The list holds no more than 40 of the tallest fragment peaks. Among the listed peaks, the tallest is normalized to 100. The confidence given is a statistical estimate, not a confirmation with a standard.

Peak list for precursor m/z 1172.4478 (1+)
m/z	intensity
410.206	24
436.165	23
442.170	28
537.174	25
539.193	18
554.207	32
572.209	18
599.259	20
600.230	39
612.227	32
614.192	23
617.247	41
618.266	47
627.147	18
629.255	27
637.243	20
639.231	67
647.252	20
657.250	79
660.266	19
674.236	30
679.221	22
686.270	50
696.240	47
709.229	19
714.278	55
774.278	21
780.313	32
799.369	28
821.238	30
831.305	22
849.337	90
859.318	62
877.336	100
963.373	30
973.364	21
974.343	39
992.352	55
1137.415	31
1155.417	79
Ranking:
1. GGYDYTGYNY - 99%
Share of listed intensity explained: 57% | Order not fixed by the main ion series: G1-D4, N9-Y10
Marked peaks:
y5	617.25
y6	780.31
b6	657.25
b7	714.28
b8	877.34
y5-H2O	599.26
y5-NH3	600.23
b6-H2O	639.23
b7-H2O	696.24
b8-H2O	859.32
b9-H2O	973.36
b9-NH3	974.34
a6	629.26
a7	686.27
a8	849.34
precursor-NH3	1155.42

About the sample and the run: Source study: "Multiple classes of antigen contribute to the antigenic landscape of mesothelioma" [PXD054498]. Organism of origin: Homo sapiens. Sample conditions: material: pleural effusion cells; clinical group: epithelioid malignant pleural mesothelioma; extract: HLA class I peptides (W6/32 immunoprecipitation). No protease digestion was performed before the peptides were measured. The mass spectrometer was Bruker Daltonics timsTOF series.